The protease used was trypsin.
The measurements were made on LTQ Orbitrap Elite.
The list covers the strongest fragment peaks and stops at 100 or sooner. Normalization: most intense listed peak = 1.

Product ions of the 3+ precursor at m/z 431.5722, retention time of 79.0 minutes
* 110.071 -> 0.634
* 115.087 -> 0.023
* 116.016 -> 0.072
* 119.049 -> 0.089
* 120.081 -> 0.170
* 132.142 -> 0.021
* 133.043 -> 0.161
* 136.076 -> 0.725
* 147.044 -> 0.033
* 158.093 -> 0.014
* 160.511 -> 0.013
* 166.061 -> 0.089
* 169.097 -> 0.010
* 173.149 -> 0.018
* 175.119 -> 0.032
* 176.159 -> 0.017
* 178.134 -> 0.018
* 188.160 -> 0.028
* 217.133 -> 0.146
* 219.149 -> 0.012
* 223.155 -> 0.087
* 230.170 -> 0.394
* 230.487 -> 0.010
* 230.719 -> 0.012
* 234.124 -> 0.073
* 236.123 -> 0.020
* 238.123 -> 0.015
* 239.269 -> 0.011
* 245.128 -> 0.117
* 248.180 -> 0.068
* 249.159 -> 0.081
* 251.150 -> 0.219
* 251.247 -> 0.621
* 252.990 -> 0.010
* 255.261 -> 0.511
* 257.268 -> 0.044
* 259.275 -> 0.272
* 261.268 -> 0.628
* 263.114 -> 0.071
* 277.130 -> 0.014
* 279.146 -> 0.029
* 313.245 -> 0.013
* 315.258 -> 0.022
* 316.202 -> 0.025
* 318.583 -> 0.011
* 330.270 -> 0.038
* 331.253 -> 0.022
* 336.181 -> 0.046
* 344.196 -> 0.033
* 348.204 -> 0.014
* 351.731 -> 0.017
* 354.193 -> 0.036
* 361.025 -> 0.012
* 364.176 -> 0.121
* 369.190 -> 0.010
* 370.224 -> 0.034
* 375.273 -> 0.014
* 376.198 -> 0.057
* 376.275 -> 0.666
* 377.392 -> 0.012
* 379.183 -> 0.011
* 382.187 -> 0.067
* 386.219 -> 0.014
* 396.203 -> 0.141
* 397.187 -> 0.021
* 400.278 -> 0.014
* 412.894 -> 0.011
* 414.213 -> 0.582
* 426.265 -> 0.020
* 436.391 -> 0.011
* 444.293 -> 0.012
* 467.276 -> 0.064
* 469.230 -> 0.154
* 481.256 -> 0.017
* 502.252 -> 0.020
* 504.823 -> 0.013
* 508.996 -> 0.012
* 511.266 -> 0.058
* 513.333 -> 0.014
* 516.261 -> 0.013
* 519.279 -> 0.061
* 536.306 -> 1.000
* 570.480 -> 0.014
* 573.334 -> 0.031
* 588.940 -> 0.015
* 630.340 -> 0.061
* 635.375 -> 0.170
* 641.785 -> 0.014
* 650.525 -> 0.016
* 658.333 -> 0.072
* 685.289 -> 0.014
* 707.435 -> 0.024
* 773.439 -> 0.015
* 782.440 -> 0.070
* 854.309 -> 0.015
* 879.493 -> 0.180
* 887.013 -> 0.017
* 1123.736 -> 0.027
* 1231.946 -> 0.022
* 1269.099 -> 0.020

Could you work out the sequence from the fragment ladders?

The precursor, m/z 431.5722 with charge state 3+, has neutral mass 1291.695 Da.

y ions in order from the C-terminus, measured from water plus a proton (19.018):
y1 376.275: +357.257 = K(+229.16)
y2 536.306: +160.031 = C(+57.02)
y3 635.375: +99.069 = V
y4 782.440: +147.065 = F
y5 879.493: +97.053 = P
Going from the last y ion to the whole peptide (MH+): 413.21 = residues left unassigned

b ions: N-terminus first, starting mass one proton (1.007):
b? 414.213: +413.206 = residues left unassigned
b? 511.266: +97.053 = P
b? 658.333: +147.067 = F
From the last b ion to the whole peptide (MH+, less water): 616.36 = residues left unassigned

The steps fix (413.206 Da)PFVC(cam)K(tmt), where a mass stands for residues that they leave open.

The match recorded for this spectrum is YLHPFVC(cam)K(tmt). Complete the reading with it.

- YLH: calculated 413.206, observed 413.206
Peptide mass: 1291.695 Da (calculated).

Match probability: 98%
Assignments: 110.071 immonium H; 120.081 immonium F; 133.043 immonium C(cam); 136.076 immonium Y; 217.133 internal PF-CO; 223.155 internal LH-CO; 230.170 whole tag; 245.128 internal PF; 249.159 a2; 251.150 internal LH; 344.196 internal PFV; 348.204 internal LHP; 376.275 y1; 382.187 internal HPF; 386.219 a3; 396.203 b3-H2O; 414.213 b3; 481.256 internal HPFV; 511.266 b4; 519.279 y2-NH3; 536.306 y2; 630.340 a5; 635.375 y3; 658.333 b5; 782.440 y4; 879.493 y5